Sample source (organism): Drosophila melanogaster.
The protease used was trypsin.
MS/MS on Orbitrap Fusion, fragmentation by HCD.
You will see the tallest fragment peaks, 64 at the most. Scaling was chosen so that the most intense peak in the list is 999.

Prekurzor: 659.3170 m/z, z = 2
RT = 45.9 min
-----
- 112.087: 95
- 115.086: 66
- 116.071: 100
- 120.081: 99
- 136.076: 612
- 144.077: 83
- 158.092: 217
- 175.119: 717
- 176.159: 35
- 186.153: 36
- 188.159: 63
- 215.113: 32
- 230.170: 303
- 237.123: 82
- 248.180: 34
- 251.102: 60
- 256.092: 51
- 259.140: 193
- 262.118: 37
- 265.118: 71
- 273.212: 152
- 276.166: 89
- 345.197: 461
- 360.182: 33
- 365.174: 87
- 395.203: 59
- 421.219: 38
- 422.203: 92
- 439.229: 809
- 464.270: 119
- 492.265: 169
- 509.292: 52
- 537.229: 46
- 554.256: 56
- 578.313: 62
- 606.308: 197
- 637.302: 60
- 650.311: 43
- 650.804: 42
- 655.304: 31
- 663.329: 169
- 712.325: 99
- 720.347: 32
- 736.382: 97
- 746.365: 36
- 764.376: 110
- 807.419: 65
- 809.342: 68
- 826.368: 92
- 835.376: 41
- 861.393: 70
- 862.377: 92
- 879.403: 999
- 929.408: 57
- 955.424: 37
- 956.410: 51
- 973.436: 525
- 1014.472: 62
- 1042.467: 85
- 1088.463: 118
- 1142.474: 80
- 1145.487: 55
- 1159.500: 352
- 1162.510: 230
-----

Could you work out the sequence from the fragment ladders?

From precursor m/z 659.3170 and charge 2+, the neutral mass comes to 1316.619 Da.

Series: y; read from: C-terminus; start: water plus a proton (19.018):
y1 175.119: +156.101 = R
y2 276.166: +101.047 = T
y3 439.229: +163.063 = Y
y4 554.256: +115.027 = D
y5 655.304: +101.048 = T
y6 712.325: +57.021 = G
y7 826.368: +114.043 = N
y8 973.436: +147.068 = F
Gap from the last y ion to MH+: 344.19 = D with the terminal +229.16

b ions read from the N-terminal end; the starting point is a proton (1.007):
b1 345.197: +344.190 = D with the terminal +229.16
b2 492.265: +147.068 = F
b3 606.308: +114.043 = N
b4 663.329: +57.021 = G
b5 764.376: +101.047 = T
b6 879.403: +115.027 = D
b7 1042.467: +163.064 = Y
The last b ion falls 257.15 short of MH+ minus water, which corresponds to a mass that would fit R + T

Matched peptide: (tmt)-DFNGTDYTR. Calculated mass: 1316.620 Da.

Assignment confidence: confident, 99%
Assignments: 879.403 (b6), 439.229 (y3), 175.119 (y1), 136.076 (imm(Y)), 973.436 (y8), 345.197 (b1), 230.170 (cleaved tag), 158.092 (y1-NH3), 606.308 (b3), 259.140 (y2-NH3), 492.265 (b2), 663.329 (b4), 464.270 (a2), 764.376 (b5), 120.081 (imm(F)), 712.325 (y6), 736.382 (a5), 112.087 (imm(R-NH3)), 422.203 (y3-NH3), 862.377 (b6-NH3), 826.368 (y7), 276.166 (y2), 1042.467 (b7), 237.123 (internal YT-CO), 265.118 (internal YT), 861.393 (b6-H2O), 809.342 (y7-NH3), 578.313 (a3), 1014.472 (a7), 554.256 (y4), 956.410 (y8-NH3), 537.229 (y4-NH3), 650.311 (prec-H2O 2+), 650.804 (prec-NH3 2+), 421.219 (y3-H2O), 955.424 (y8-H2O), 262.118 (internal FN), 746.365 (b5-H2O), 655.304 (y5)